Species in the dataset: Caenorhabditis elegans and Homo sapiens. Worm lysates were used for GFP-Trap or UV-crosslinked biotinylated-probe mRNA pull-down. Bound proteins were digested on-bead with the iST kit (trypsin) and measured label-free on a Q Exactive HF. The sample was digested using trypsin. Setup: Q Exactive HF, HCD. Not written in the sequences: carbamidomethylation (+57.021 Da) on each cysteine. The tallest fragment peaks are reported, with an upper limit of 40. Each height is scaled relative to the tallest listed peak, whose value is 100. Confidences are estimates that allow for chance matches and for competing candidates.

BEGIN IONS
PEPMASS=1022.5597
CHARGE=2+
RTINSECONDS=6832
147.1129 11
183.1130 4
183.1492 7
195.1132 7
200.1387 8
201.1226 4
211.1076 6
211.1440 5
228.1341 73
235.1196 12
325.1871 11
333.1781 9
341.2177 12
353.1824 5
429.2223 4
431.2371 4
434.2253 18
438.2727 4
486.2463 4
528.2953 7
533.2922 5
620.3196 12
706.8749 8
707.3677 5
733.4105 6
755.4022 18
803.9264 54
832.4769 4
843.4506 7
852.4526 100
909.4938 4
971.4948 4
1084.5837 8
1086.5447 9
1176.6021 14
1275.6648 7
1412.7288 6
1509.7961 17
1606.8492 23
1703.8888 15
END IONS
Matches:
  INIPPPHVTNEVISVTGEK - 99%
Elemental formula: C91H150N24O29; Calculated mass: 2043.1001 Da; Intensity explained: 93%; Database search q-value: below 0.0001
Assigned peaks:
y16(2+): 852.45
b2: 228.13
y15(2+): 803.93
y15: 1606.85
y4: 434.23
y14(2+): 755.40
y14: 1509.80
y16: 1703.89
y11: 1176.60
y6: 620.32
int. PH: 235.12
b3: 341.22
int. NIP: 325.19
y1: 147.11
y3: 333.18
y13(2+): 706.87
a2: 200.14
int. PP: 195.11
int. IP-28: 183.15
y16-18(2+): 843.45
int. PPPHV: 528.30
y12: 1275.66
y13: 1412.73
y7: 733.41
b2-17: 211.11
y5: 533.29
int. IP: 211.14
int. VT: 201.12
int. VT-18: 183.11
b4: 438.27
int. PPPH: 429.22
int. PPHV: 431.24
y8: 832.48